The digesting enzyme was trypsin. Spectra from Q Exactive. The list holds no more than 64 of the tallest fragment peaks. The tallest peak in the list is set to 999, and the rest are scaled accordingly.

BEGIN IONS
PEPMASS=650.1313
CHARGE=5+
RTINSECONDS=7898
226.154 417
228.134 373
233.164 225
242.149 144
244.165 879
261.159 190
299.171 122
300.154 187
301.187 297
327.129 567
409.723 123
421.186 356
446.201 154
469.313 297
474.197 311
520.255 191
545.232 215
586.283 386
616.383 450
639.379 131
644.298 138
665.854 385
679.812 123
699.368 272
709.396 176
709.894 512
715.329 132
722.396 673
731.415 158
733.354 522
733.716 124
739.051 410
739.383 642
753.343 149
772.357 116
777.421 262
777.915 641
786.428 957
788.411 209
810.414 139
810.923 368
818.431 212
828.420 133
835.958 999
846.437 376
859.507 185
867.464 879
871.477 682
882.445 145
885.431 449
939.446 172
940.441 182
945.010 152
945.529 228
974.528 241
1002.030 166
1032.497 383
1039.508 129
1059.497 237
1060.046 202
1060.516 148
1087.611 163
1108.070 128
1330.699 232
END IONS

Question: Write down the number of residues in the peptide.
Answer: 29 residues long.

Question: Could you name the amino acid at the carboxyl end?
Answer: K, lysine.

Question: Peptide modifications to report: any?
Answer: Yes, the following: deamidation on N4.

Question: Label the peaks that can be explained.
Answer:
y2-H2O: 226.154
internal VQ: 228.134
internal QI: 242.149
y2: 244.165
internal AVQ: 299.171
b3: 300.154
internal PDN: 327.129
y4: 469.313
internal FPDN: 474.197
internal PDNFA: 545.232
y5: 616.383
y11(2+): 665.854
b13(2+): 679.812
y12(2+): 722.396
y6: 731.415
y19(3+): 739.051
y19(3+) 13C: 739.383
b14(2+): 753.343
y13-H2O(2+): 777.421
y13-NH3(2+): 777.915
y13(2+): 786.428
y14(2+): 835.958
y7: 859.507
y15(2+): 871.477
b9: 885.431
y16(2+): 945.010
y8: 974.528
y17(2+): 1002.030
b10: 1032.497
y9: 1087.611
y19(2+): 1108.070
y11: 1330.699

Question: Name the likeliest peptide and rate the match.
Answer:
* GELN[Deamidated]GKEGVFPDNFAVQINELDKDFPKPK | fairly confident

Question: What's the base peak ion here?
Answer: The peak at m/z 835.958 is y14(2+): the last 14 residues (VQINELDKDFPKPK), charge 2+.